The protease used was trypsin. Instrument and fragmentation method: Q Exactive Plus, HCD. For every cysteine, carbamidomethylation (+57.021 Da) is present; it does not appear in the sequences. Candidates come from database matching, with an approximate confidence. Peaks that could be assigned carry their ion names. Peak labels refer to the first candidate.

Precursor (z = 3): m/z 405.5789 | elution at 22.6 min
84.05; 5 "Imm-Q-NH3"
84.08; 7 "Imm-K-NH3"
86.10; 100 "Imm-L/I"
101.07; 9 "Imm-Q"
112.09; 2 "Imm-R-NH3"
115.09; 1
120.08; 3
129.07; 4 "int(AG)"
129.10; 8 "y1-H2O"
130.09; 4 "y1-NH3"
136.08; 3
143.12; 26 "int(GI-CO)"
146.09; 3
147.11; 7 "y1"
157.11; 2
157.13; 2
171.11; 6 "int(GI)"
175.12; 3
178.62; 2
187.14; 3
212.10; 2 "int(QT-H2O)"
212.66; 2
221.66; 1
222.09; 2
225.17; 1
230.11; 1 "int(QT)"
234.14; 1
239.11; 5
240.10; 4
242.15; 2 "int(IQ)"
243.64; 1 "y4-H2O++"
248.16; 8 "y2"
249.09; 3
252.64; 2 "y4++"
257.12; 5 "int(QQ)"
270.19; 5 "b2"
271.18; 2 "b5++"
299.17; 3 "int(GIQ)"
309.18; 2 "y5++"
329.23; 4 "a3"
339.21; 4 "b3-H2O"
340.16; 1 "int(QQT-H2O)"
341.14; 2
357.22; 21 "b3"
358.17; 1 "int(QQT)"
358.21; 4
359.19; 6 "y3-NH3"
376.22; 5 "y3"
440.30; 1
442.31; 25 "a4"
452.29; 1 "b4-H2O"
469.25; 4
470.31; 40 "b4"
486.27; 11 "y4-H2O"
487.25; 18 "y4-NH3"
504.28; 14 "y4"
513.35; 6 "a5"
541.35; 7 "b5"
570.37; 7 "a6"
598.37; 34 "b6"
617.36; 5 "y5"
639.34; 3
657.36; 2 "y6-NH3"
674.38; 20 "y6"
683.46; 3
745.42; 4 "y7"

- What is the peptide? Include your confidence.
  RLSIAGIQQTK
Match probability: 99%
Lower-ranked matches: nothing close

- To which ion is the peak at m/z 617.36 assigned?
  The m/z 617.36 peak is y5, meaning the last 5 residues (IQQTK), charge 1+.

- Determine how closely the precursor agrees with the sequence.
  The mass error is +0.5 ppm, as the calculated m/z is 405.5787.

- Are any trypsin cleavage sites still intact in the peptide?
  After R1; 1 in total.

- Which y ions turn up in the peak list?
  y1, y2, y3, y4, y5, y6 and y7.